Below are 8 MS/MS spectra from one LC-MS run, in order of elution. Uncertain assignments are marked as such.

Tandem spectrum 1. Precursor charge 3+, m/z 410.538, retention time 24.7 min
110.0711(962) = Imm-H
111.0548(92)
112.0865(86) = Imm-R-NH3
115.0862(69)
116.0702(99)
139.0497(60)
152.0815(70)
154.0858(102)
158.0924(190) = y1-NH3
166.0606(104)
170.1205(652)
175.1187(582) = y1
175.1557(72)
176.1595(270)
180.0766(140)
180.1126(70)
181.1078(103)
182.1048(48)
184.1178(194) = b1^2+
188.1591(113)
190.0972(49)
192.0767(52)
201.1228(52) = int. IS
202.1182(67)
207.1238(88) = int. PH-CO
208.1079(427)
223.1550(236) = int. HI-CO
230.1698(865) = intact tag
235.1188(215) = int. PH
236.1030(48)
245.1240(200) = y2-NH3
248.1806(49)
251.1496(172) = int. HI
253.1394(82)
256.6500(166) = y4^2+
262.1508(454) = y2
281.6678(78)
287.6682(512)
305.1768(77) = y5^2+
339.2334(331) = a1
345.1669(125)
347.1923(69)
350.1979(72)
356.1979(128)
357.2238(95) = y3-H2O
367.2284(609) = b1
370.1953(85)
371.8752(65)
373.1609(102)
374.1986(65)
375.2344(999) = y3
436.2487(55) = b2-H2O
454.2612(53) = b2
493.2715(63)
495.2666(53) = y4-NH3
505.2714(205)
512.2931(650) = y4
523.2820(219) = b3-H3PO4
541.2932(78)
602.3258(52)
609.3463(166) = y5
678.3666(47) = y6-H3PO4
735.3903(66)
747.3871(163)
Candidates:
1. [TMT6plex]-HSS[Phospho]PHISR - 0.98
Chemical formula: C46[13C]4H82N16[15N]O17P
Measured neutral mass: 1228.592 Da

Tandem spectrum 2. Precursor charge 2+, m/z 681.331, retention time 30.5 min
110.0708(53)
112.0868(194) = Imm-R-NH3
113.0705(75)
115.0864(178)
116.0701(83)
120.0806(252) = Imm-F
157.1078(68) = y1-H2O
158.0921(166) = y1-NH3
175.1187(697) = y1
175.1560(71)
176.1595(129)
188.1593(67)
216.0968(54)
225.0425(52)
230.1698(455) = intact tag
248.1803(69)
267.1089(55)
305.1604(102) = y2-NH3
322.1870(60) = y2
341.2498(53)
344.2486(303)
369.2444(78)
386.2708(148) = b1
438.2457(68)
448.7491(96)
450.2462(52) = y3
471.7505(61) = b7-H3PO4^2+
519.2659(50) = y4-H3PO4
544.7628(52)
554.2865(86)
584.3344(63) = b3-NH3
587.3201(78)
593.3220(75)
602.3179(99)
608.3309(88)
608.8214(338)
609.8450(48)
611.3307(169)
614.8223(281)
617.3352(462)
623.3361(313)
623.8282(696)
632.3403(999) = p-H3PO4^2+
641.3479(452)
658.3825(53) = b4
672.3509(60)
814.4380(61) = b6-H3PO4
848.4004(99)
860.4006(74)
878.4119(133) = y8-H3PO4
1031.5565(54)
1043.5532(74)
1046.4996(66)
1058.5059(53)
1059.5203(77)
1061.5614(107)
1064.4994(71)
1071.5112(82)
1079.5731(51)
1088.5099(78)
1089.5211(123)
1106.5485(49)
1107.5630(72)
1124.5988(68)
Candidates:
1. [TMT6plex]-RSQGSS[Phospho]QFR - 0.90
2. [TMT6plex]-RSQGS[Phospho]SQFR - 0.10
Chemical formula: C50[13C]4H90N18[15N]O20P
Measured neutral mass: 1360.647 Da

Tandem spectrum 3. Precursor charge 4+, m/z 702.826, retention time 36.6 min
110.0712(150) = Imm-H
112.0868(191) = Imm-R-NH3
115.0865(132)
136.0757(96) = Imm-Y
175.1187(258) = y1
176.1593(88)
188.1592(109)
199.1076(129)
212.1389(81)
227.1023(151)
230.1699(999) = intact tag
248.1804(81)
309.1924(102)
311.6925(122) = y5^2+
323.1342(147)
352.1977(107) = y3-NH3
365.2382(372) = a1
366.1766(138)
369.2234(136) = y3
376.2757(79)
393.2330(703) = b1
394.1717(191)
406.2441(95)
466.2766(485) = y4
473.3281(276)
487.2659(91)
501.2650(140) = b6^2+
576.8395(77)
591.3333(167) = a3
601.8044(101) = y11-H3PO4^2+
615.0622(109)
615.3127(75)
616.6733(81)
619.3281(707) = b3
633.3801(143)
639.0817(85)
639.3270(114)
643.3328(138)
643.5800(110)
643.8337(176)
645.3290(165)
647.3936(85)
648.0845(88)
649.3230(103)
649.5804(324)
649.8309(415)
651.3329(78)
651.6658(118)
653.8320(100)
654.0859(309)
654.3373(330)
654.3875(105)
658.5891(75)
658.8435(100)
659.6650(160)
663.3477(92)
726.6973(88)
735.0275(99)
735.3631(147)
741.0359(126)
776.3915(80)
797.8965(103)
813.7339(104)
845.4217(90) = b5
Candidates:
1. [TMT6plex]-YPEPERPSS[Phospho]RASHS[Phospho]SERPPPR - 0.15
2. [TMT6plex]-YPEPERPS[Phospho]SRASHS[Phospho]SERPPPR - 0.15
3. [TMT6plex]-YPEPERPSS[Phospho]RAS[Phospho]HSSERPPPR - 0.15
4. [TMT6plex]-YPEPERPS[Phospho]SRAS[Phospho]HSSERPPPR - 0.15
Measured neutral mass: 2807.275 Da

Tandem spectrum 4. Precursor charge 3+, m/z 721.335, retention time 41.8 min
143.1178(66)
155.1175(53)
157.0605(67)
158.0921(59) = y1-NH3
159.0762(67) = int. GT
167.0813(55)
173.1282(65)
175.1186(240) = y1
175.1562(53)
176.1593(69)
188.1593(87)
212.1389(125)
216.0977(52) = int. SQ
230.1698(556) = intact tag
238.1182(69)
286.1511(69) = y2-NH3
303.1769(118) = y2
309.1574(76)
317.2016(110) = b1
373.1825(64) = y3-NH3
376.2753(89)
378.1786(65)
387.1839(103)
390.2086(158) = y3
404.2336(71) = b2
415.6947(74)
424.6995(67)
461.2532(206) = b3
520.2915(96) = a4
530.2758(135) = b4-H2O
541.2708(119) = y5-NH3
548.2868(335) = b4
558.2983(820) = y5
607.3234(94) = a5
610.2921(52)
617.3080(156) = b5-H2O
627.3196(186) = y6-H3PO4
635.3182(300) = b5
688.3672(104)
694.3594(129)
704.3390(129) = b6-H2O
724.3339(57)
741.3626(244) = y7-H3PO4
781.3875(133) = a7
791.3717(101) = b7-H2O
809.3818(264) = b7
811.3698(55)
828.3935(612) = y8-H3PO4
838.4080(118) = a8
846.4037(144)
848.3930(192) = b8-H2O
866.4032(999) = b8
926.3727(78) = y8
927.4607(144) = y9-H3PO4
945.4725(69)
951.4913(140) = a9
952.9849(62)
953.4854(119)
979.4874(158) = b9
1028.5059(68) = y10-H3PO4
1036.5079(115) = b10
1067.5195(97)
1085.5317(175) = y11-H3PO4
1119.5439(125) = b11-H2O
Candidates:
1. [TMT6plex]-SSGSSSSGLGTVSNS[Phospho]PASQR - 0.99
Chemical formula: C79[13C]4H142N26[15N]O38P
Measured neutral mass: 2160.983 Da

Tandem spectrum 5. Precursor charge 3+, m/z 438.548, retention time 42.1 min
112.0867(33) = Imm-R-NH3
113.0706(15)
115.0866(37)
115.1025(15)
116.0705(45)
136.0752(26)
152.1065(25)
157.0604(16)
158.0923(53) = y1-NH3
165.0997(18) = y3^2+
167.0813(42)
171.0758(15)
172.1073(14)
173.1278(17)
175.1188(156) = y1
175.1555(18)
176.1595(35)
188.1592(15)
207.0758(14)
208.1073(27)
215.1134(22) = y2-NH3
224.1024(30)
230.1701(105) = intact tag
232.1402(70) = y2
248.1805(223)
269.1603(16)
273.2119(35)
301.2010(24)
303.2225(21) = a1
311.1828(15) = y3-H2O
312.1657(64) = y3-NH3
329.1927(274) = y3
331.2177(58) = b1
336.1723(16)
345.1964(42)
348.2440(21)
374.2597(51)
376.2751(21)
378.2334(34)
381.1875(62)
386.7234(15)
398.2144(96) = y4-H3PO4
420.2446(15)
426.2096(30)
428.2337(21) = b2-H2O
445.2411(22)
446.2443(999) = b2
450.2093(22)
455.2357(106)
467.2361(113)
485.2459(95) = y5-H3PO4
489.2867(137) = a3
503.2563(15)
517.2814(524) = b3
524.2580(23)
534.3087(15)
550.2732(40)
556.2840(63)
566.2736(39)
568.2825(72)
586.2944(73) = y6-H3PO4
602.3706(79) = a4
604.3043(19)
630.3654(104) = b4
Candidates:
1. [TMT6plex]-TDALTSS[Phospho]PGR - 0.85
2. [TMT6plex]-TDALT[Phospho]SSPGR - 0.05
3. [TMT6plex]-TDALTS[Phospho]SPGR - 0.05
Chemical formula: C48[13C]4H90N14[15N]O22P
Measured neutral mass: 1312.622 Da

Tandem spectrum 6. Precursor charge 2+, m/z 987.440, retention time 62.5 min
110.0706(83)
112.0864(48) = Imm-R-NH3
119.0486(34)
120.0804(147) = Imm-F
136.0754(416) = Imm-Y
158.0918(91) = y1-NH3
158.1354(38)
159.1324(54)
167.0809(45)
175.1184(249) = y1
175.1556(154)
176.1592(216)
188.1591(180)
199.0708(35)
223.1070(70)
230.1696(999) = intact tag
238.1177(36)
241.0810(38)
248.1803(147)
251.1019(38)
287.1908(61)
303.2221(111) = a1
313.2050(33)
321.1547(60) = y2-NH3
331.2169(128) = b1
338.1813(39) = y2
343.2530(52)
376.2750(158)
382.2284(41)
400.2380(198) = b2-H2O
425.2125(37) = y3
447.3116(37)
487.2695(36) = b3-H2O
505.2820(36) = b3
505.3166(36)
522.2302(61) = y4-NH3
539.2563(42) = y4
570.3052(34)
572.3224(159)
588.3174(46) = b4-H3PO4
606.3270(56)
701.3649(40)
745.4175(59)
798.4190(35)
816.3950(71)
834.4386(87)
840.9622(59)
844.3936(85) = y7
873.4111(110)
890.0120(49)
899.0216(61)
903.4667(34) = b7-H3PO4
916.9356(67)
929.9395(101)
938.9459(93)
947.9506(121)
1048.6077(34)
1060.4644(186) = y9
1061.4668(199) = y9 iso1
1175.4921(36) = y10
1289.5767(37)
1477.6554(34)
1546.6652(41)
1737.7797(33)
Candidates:
1. [TMT6plex]-TSST[Phospho]LDSEGTFNSYR - 0.55
2. [TMT6plex]-TSSTLDS[Phospho]EGTFNSYR - 0.30
3. [TMT6plex]-TS[Phospho]STLDSEGTFNSYR - 0.10
Measured neutral mass: 1972.865 Da

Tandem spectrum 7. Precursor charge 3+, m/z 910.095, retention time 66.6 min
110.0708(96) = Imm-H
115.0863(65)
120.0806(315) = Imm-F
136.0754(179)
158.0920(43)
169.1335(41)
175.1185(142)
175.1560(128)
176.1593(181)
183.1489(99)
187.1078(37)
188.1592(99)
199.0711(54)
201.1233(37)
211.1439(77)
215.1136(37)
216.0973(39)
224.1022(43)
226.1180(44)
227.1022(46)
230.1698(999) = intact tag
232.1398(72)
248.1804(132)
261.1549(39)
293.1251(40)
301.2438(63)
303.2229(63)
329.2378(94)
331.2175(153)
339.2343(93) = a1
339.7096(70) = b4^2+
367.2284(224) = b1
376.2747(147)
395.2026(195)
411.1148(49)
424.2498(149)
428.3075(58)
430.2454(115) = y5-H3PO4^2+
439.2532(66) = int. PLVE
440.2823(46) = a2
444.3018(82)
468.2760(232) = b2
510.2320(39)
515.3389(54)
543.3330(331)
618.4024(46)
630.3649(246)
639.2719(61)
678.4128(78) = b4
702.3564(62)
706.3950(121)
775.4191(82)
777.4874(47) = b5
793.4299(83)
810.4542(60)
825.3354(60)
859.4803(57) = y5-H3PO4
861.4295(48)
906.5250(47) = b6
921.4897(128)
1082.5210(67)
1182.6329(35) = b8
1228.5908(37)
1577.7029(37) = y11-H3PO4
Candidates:
1. [TMT6plex]-HTPLVEFEEEESDK[TMT6plex]RES[Phospho]E - 0.90
Chemical formula: C108[13C]8H181N26[15N]2O45P
Measured neutral mass: 2727.263 Da

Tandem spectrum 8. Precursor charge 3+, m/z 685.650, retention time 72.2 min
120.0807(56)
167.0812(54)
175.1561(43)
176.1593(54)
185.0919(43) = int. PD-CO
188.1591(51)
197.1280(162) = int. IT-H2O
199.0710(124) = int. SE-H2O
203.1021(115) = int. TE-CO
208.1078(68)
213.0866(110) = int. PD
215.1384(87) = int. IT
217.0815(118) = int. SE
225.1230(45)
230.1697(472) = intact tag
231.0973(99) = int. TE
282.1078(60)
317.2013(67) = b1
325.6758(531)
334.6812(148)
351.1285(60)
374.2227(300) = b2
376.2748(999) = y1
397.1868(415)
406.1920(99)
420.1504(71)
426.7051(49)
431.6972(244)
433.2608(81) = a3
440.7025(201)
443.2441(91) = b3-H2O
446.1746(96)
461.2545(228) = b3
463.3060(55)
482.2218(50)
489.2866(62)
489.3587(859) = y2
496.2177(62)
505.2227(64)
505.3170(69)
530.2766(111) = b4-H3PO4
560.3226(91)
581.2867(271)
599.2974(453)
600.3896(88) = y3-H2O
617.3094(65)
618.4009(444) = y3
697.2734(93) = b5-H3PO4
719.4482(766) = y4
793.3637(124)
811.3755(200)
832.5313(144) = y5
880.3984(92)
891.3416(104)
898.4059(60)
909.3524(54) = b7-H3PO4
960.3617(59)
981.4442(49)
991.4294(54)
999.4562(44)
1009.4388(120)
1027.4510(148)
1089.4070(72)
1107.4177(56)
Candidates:
1. [TMT6plex]-SGSS[Phospho]S[Phospho]PDSEITELK[TMT6plex] - 0.70
2. [TMT6plex]-SGSSS[Phospho]PDS[Phospho]EITELK[TMT6plex] - 0.20
3. [TMT6plex]-SGSS[Phospho]SPDS[Phospho]EITELK[TMT6plex] - 0.05
Measured neutral mass: 2053.928 Da

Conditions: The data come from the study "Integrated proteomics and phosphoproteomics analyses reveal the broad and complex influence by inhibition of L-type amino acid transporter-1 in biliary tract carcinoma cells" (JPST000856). The sample was sourced from Homo sapiens. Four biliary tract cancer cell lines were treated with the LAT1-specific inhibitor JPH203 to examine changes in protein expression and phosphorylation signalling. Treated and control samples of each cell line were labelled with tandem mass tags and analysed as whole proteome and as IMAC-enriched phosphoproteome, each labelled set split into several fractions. For digestion, trypsin was used. Note that the instrument was Q Exactive.